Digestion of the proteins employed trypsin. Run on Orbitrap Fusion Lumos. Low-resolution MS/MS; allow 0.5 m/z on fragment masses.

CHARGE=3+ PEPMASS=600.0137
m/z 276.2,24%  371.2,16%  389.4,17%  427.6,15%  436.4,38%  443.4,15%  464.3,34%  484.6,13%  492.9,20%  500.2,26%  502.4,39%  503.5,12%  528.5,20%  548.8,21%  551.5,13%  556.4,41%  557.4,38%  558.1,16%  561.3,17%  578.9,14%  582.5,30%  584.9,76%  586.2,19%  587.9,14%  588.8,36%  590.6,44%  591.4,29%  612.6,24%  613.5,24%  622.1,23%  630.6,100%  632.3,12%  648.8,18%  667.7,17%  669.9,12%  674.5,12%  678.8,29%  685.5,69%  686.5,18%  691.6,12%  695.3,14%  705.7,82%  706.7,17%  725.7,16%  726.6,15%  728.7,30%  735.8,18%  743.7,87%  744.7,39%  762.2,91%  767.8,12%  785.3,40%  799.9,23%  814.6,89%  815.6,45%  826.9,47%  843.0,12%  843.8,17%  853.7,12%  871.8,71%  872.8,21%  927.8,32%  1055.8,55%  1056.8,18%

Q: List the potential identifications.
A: ISELLEEIQLQLLEK (confident)

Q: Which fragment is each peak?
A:
276.2: y2
389.4: y3
502.4: y4
630.6: y5
743.7: y6
871.8: y7
436.4: y7++
492.9: y8++
622.1: y10++
678.8: y11++
799.9: y13++
443.4: b4
556.4: b5
685.5: b6
814.6: b7
927.8: b8
464.3: b8++
1055.8: b9
584.9: b10++
705.7: b12++
762.2: b13++
826.9: b14++
612.6: y5-H2O
725.7: y6-H2O
528.5: b9++ or a5
503.5: y4 M+1
686.5: b6 M+1
744.7: y6 M+1
815.6: b7 M+1
872.8: y7 M+1
1056.8: b9 M+1

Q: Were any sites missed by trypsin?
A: Zero missed sites.

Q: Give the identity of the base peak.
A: Peak at m/z 630.6, assigned y5: the last 5 residues (QLLEK), charge 1+.

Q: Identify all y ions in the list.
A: y2, y3, y4, y5, y6, y7, y8, y10, y11 and y13.